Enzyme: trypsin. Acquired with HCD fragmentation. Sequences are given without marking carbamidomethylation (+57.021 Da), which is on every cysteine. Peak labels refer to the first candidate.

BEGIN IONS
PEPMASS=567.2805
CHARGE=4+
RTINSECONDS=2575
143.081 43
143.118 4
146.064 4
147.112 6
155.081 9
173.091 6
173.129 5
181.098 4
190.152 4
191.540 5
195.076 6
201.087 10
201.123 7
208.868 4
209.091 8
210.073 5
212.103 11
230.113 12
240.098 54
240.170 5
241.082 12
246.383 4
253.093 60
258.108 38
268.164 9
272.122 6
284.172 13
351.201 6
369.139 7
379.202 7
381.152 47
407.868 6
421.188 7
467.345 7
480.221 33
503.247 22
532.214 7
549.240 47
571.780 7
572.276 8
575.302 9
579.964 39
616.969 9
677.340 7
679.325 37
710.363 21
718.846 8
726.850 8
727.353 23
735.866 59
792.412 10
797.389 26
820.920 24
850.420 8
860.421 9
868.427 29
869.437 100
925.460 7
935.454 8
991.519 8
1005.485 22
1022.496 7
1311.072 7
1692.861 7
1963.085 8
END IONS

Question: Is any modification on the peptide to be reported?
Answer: No, there is none to report.

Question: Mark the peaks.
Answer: y1 +K = 147.112, y2 +H = 284.172, y7 = 710.363, y8 +S = 797.389, y9 +A = 868.427, y10 +H = 1005.485, y10++ = 503.247, y11++ +H = 571.780, y13++ +SQ = 679.325, y14++ +L = 735.866, y15++ +I = 792.412, y16++ +G = 820.920, y17++ +P = 869.437, y17+++ = 579.964, b2 +AA = 143.081, b3 +E = 272.122, y9-H2O = 850.420, y14-NH3++ = 727.353, y17-H2O++ = 860.421, y18-NH3++ = 925.460, b14-NH3++ = 726.850, internal PG = 155.081, internal AE-CO = 173.091, internal LS-CO = 173.129, internal AE = 201.087, internal LS = 201.123, internal GPG = 212.103, internal EQ-CO = 230.113, internal EQ-H2O = 240.098, internal EQ = 258.108, internal PGI = 268.164

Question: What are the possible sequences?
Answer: {"AAEQEPGILSQHHASGPGNTHK": "secure, 99%"}

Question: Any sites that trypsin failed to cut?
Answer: No missed cleavages.

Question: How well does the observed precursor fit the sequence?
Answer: The calculated m/z is 567.2794, so the error is +1.9 ppm.

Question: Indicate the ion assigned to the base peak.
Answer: At m/z 869.437 the ion is y17++, which denotes the last 17 residues (PGILSQHHASGPGNTHK), charge 2+.

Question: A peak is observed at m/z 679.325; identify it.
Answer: The peak at m/z 679.325 is the ion y13++, which here means the last 13 residues (SQHHASGPGNTHK), charge 2+.